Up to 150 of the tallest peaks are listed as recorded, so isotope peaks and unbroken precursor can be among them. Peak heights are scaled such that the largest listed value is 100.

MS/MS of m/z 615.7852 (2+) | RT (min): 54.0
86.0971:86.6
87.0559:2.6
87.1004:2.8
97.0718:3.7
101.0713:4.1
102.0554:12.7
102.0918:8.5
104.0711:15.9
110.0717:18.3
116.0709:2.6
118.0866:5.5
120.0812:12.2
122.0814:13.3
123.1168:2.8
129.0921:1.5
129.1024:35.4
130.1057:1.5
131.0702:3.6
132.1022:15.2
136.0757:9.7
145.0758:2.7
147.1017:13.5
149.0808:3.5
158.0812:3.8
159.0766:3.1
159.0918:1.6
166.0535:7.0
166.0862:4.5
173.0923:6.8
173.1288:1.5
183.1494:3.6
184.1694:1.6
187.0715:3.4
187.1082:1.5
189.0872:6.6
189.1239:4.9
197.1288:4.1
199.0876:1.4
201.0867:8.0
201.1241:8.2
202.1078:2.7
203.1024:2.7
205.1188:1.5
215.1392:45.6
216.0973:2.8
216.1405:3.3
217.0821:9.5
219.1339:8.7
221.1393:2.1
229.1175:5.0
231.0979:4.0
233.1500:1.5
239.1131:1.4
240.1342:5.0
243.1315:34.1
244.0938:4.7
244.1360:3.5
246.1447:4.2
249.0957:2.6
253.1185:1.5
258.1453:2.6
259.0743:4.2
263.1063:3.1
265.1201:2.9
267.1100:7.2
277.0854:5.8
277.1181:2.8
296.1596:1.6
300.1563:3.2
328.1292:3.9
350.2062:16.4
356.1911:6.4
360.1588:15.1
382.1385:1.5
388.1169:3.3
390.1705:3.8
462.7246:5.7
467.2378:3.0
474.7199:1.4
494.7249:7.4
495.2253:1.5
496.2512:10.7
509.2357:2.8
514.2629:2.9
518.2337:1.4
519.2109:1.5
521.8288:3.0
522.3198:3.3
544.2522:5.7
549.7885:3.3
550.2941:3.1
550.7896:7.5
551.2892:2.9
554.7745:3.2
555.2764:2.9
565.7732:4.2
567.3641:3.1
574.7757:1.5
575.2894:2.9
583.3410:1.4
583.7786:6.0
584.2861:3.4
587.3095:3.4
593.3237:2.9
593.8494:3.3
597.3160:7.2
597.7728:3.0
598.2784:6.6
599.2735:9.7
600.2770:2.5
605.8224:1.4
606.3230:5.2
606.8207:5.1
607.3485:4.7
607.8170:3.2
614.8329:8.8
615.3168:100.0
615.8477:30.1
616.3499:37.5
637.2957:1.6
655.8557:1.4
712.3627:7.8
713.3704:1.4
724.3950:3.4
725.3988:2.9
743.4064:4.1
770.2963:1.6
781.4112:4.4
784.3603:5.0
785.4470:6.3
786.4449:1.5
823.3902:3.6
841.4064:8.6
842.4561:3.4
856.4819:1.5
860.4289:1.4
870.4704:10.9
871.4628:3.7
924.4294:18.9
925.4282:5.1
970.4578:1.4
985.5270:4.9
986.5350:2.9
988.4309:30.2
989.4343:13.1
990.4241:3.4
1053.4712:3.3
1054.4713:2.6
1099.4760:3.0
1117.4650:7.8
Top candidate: LEM(ox)ELNEHSL (confidence 99%)
PTMs: oxidation on M3
Error: -3.2 ppm
Bond coverage: 8 of 9
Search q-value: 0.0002
Source protein: Prefoldin subunit 2 (PFDN2, Q9UHV9)
Species: Homo sapiens
Annotation: 132.10 y1, 219.13 y2, 356.19 y3, 599.27 y5, 712.36 y6, 841.41 y7, 988.43 y8, 494.72 y8++, 1117.47 y9, 243.13 b2, 390.17 b3, 519.21 b4, 1099.48 b9, 201.12 y2-H2O, 823.39 y7-H2O, 462.72 y8-CH4SO++, 215.14 a2, 86.10 immonium L/I, 87.06 immonium N, 102.06 immonium E, 110.07 immonium H, 87.10 immonium L/I M+1, 216.14 a2 M+1, 244.14 b2 M+1, 495.23 y8++ M+1, 600.28 y5 M+1, 713.37 y6 M+1, 989.43 y8 M+1

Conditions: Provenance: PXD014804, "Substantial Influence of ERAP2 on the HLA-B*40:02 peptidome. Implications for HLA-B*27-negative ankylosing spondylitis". This one is from Homo sapiens. The sample: strain: HMy2.C1R transfected with HLA-B*40:02; material: B lymphoblastoid cells; extract: HLA class I-bound peptides (W6/32 immunoaffinity, acid elution). No protease was added before measurement. MS2 spectra: HCD, acquired on Q Exactive.